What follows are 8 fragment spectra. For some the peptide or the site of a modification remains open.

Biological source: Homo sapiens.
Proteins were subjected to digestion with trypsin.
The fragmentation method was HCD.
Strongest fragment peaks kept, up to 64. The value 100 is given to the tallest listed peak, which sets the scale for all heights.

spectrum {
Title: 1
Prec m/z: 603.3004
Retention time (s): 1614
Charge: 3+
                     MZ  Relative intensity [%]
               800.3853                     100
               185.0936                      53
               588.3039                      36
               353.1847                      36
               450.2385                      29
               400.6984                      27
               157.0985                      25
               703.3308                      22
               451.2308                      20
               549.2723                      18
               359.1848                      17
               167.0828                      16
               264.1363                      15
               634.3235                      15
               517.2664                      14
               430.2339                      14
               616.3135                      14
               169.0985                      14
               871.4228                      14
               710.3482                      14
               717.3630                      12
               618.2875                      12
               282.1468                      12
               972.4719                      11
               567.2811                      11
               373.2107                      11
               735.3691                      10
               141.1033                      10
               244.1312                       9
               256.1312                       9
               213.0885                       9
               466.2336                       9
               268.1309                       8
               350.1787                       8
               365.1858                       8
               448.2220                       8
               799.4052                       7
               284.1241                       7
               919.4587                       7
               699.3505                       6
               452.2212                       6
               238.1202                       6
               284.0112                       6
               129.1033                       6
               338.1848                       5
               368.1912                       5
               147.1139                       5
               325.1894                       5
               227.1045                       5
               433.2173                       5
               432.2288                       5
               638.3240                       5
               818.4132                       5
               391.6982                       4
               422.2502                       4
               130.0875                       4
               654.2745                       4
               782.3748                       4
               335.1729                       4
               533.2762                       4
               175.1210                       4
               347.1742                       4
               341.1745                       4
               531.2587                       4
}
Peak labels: 129.1033 (y1-H2O), 130.0875 (y1-NH3), 141.1033 (int. PA-CO), 147.1139 (y1), 157.0985 (a2), 167.0828 (b2-H2O), 169.0985 (int. PA), 185.0936 (b2), 213.0885 (int. PD), 227.1045 (int. PQ[Deamidated]), 238.1202 (int. SPA-H2O), 256.1312 (int. SPA), 264.1363 (b3-H2O), 282.1468 (b3), 284.1241 (int. APD), 325.1894 (a4), 335.1729 (b4-H2O), 353.1847 (b4), 373.2107 (y3), 400.6984 (y8^2+), 430.2339 (y4), 432.2288 (b5-H2O), 450.2385 (b5), 517.2664 (y5), 588.3039 (y6), 616.3135 (b7-H2O), 634.3235 (b7), 703.3308 (y7), 717.3630 (b8-H2O), 735.3691 (b8), 782.3748 (y8-H2O), 800.3853 (y8), 818.4132 (b9-H2O), 871.4228 (y9), 919.4587 (b10-H2O), 972.4719 (y10)
Leading candidate: PSPAPPSTTTAPDASGPQ[Deamidated]K
How sure: very high
Also possible: n/a

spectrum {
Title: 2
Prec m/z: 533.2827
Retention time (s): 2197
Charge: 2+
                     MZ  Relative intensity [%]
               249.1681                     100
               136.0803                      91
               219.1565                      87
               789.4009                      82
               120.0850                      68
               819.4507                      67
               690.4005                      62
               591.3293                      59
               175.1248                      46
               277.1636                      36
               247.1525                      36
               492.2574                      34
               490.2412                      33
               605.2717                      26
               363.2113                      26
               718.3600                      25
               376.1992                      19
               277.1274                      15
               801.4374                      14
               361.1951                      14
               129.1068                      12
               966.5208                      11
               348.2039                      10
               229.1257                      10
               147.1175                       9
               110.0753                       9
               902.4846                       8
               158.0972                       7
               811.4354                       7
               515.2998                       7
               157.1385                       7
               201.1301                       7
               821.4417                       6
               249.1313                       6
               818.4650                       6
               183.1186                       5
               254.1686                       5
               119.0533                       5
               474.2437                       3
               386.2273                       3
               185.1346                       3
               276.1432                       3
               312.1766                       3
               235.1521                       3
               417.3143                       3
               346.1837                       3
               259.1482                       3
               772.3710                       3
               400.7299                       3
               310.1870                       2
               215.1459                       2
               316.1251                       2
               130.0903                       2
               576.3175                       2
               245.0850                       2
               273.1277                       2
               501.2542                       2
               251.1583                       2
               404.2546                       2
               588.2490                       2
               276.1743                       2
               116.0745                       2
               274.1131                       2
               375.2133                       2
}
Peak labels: no assignments
Leading candidate: VFQ[Deamidated]VVESTR
How sure: low
Also possible: VFQVVESTR selected as M+1 [very low]
The extra dalton could be deamidation or an isotope peak.

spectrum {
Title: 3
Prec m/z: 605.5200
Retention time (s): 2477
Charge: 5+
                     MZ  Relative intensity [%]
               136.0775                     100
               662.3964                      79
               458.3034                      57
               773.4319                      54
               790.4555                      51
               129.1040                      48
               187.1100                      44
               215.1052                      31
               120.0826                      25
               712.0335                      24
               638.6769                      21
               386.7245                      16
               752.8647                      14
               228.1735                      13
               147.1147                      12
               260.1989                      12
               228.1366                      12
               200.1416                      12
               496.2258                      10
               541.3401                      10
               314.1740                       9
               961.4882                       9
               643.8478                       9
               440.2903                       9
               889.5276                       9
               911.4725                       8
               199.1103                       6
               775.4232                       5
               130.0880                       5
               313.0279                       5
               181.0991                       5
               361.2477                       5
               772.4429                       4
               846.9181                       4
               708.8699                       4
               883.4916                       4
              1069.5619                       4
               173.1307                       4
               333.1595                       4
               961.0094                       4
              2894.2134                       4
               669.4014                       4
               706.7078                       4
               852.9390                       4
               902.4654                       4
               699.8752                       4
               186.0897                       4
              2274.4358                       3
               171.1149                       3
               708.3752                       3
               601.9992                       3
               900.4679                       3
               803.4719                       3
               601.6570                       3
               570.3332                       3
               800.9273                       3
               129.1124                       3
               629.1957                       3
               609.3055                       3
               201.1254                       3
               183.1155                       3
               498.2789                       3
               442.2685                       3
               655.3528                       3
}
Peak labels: 120.0826 (Imm-F), 129.1040 (y1-H2O), 130.0880 (y1-NH3), 136.0775 (Imm-Y), 147.1147 (y1), 171.1149 (int. AV), 173.1307 (int. SL-CO), 181.0991 (int. PT-H2O), 183.1155 (int. SL-H2O), 186.0897 (int. QG), 187.1100 (a2), 199.1103 (int. PT), 200.1416 (int. VQ-CO), 201.1254 (int. SL), 215.1052 (b2), 228.1366 (int. VQ), 228.1735 (int. VK), 260.1989 (y2), 314.1740 (b3), 333.1595 (int. QGF), 361.2477 (y3), 386.7245 (y7-H2O^2+), 440.2903 (y4-H2O), 442.2685 (b4), 458.3034 (y4), 541.3401 (b5), 662.3964 (y6), 669.4014 (b7), 772.4429 (y7-H2O), 773.4319 (y7-NH3), 790.4555 (y7), 883.4916 (b9), 889.5276 (y8), 1069.5619 (b11)
Leading candidate: DVVKVGAVDADKHHSLGGQ[Deamidated]YGVQGFPTIK
How sure: high
Also possible: DVVKVGAVDADKHHSLGGQYGVQGFPTIK selected as M+1 [very low]
The extra dalton could be deamidation or an isotope peak.

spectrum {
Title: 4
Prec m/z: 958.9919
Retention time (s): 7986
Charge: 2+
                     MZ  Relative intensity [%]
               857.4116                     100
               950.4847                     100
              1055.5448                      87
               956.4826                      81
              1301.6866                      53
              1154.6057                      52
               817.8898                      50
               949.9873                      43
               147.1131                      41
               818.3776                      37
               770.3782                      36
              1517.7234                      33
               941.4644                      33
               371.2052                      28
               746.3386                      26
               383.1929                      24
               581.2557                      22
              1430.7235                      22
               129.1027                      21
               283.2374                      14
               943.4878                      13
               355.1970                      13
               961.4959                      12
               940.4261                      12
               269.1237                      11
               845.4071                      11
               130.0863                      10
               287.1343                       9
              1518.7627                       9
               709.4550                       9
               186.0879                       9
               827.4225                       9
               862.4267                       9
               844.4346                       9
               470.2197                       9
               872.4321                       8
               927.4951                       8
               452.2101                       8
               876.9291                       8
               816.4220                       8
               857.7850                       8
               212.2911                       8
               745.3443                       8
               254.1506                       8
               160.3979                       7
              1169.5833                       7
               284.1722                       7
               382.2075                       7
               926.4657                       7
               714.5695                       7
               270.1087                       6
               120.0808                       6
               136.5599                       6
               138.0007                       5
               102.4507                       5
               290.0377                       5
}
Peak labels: 120.0808 (Imm-F), 129.1027 (y1-H2O), 130.0863 (y1-NH3), 147.1131 (y1), 186.0879 (b2), 269.1237 (b3-H2O), 270.1087 (b3-NH3), 284.1722 (y2), 287.1343 (b3), 371.2052 (y3), 382.2075 (b4-H2O), 383.1929 (b4-NH3), 470.2197 (b5-NH3), 745.3443 (b7-H2O), 746.3386 (b7-NH3), 770.3782 (y7), 844.4346 (b8-H2O), 845.4071 (b8-NH3), 857.4116 (y8), 862.4267 (b8), 876.9291 (b17-H2O^2+), 943.4878 (b9-H2O), 949.9873 (prec-H2O^2+), 950.4847 (prec-NH3^2+), 956.4826 (y9), 961.4959 (b9), 1055.5448 (y10), 1154.6057 (y11), 1301.6866 (y12), 1430.7235 (y13)
Leading candidate: QGTLSEFVVVSGNEVSHK
How sure: very high
Also possible: n/a

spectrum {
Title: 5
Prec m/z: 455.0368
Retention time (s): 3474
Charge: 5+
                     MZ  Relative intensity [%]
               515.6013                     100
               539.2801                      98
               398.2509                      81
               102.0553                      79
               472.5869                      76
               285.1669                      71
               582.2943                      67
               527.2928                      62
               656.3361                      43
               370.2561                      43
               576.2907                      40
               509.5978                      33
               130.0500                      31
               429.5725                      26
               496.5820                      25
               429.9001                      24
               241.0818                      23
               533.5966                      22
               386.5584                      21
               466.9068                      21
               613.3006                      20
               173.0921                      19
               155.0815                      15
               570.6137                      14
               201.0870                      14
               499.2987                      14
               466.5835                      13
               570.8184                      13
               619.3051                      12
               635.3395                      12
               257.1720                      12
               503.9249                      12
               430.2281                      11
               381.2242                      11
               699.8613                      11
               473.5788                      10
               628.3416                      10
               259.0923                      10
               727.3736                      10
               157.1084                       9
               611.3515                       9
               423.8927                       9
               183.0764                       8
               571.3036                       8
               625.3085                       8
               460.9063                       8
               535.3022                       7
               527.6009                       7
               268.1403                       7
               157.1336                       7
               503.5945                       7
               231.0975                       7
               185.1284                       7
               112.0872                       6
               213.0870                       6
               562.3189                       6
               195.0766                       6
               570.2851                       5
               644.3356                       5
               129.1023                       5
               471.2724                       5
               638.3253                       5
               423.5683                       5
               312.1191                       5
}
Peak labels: 102.0553 (Imm-E), 112.0872 (Imm-R-NH3), 129.1023 (y1-H2O), 173.0921 (int. EA-CO), 183.0764 (int. EA-H2O), 201.0870 (int. EA), 231.0975 (int. EE-CO), 241.0818 (int. EE-H2O), 257.1720 (a2), 259.0923 (int. EE), 268.1403 (b2-NH3), 285.1669 (b2), 370.2561 (a3), 381.2242 (b3-NH3), 386.5584 (y10^3+), 398.2509 (b3), 429.5725 (y11^3+), 471.2724 (y8-NH3^2+), 472.5869 (y12^3+), 499.2987 (a4), 515.6013 (y13^3+), 527.2928 (b4), 535.3022 (y9-NH3^2+), 539.2801 (y14^3+), 570.8184 (y10-NH3^2+), 582.2943 (y15^3+), 625.3085 (y16^3+), 628.3416 (a5), 635.3395 (y11-NH3^2+), 638.3253 (b5-H2O), 656.3361 (b5), 699.8613 (y12-NH3^2+), 727.3736 (b6)
Leading candidate: RQLEEAEEEAQRANASRRK
How sure: high
Also possible: n/a

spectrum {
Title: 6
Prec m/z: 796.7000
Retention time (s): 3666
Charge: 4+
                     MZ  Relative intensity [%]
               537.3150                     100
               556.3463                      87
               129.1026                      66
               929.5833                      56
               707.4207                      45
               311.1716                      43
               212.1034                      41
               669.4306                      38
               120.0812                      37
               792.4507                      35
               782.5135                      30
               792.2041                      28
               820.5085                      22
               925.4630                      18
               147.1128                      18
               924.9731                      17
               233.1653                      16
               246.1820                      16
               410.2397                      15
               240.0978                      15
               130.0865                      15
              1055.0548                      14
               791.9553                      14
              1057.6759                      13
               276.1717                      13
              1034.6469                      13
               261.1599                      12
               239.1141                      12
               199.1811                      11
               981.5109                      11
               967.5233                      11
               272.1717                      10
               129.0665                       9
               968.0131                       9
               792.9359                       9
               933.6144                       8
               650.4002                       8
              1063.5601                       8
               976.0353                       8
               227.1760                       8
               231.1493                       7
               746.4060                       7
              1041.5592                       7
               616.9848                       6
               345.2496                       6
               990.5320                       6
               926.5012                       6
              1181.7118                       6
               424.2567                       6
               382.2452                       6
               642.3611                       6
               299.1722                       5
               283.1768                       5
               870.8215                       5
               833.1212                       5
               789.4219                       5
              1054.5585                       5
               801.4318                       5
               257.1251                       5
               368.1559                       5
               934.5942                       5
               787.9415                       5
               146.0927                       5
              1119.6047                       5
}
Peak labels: 120.0812 (Imm-F), 129.1026 (y1-H2O), 130.0865 (y1-NH3), 147.1128 (y1), 199.1811 (int. II-CO), 212.1034 (int. PN), 227.1760 (int. II), 233.1653 (int. IF-CO), 239.1141 (b2-H2O), 240.0978 (b2-NH3), 246.1820 (y2), 257.1251 (b2), 261.1599 (int. IF), 276.1717 (int. FK), 311.1716 (int. PNV), 345.2496 (y3), 368.1559 (b3-H2O), 410.2397 (int. PNVV), 424.2567 (int. IPNV), 556.3463 (y5), 669.4306 (y6), 782.5135 (y7), 791.9553 (prec-H2O^4+), 792.2041 (prec-H2O^4+ iso1), 792.4507 (prec-H2O^4+ iso2), 924.9731 (b16-NH3^2+), 929.5833 (y8), 981.5109 (b17-NH3^2+), 1054.5585 (b18-H2O^2+), 1055.0548 (b18-NH3^2+), 1057.6759 (y9), 1063.5601 (b18^2+)
Leading candidate: QQEGESRLNLVQRNVNIFKFIIPNVVK selected as M+1
How sure: moderate
Also possible: QQEGESRLNLVQRN[Deamidated]VNIFKFIIPNVVK [very low]; QQEGESRLNLVQRNVN[Deamidated]IFKFIIPNVVK [very low]

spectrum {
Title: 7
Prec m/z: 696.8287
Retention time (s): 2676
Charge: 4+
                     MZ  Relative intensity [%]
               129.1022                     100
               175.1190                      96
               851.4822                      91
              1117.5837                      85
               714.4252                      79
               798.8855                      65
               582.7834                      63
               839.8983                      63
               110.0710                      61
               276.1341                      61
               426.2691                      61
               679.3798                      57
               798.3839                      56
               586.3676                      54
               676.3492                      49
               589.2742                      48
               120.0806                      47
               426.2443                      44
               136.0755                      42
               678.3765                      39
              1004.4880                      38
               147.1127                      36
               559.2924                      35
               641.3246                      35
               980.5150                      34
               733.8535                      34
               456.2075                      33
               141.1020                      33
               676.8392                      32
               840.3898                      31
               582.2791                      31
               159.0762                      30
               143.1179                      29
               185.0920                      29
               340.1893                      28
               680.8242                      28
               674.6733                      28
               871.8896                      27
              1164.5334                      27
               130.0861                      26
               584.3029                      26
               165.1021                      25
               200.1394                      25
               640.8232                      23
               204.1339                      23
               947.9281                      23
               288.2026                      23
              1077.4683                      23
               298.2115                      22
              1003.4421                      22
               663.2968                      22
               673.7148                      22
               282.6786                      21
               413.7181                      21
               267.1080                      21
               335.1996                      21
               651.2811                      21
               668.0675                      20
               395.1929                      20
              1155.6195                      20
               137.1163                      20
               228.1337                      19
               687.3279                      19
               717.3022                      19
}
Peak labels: 110.0710 (Imm-H), 136.0755 (Imm-Y), 175.1190 (y1), 288.2026 (y2), 426.2443 (y7^2+), 559.2924 (y9^2+), 582.2791 (b5-H2O), 586.3676 (y5), 640.8232 (y10^2+), 641.3246 (y10^2+ iso1), 651.2811 (b11-NH3^2+), 676.3492 (y11^2+), 714.4252 (y6), 717.3022 (b12^2+), 733.8535 (y12^2+), 798.3839 (y13^2+), 798.8855 (y13^2+ iso1), 851.4822 (y7), 980.5150 (y8), 1117.5837 (y9)
Leading candidate: [Acetyl]-DAKDKLESEMEDAYHEHQANLLR
How sure: very high
Also possible: n/a

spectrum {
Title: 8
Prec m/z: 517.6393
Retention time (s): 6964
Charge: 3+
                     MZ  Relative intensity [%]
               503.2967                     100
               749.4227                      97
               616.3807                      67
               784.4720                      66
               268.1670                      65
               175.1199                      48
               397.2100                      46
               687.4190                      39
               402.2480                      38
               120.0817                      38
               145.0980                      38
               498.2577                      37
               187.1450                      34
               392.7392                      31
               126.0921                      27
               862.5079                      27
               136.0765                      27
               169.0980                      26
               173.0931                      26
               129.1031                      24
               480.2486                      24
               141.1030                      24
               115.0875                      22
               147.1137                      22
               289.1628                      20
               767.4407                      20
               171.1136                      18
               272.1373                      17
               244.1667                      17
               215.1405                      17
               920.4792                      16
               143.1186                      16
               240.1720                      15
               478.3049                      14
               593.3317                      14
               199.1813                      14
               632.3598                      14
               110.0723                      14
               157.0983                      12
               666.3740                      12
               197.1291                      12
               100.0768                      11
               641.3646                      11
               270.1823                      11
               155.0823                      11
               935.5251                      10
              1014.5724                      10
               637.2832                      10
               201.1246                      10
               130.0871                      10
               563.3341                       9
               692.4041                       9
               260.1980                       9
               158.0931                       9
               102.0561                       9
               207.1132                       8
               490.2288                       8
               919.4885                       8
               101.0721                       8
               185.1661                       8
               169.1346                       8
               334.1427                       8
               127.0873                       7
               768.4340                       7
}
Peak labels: 102.0561 (Imm-E), 141.1030 (int. PA-CO), 158.0931 (y1-NH3), 169.0980 (int. PA), 171.1136 (a2), 175.1199 (y1), 187.1450 (int. LT-CO), 197.1291 (int. LT-H2O), 215.1405 (int. LT), 268.1670 (int. GIP), 272.1373 (y2-NH3), 289.1628 (y2), 392.7392 (y7^2+), 402.2480 (y3), 503.2967 (y4), 616.3807 (y5), 687.4190 (y6), 749.4227 (b7-H2O), 767.4407 (b7), 784.4720 (y7), 935.5251 (b9), 1014.5724 (y9)
Leading candidate: [Acetyl]-VGIPKETPALTINR
How sure: moderate
Also possible: VGIPK[Acetyl]ETPALTINR [very low]
Too few site-determining ions to place the modification firmly.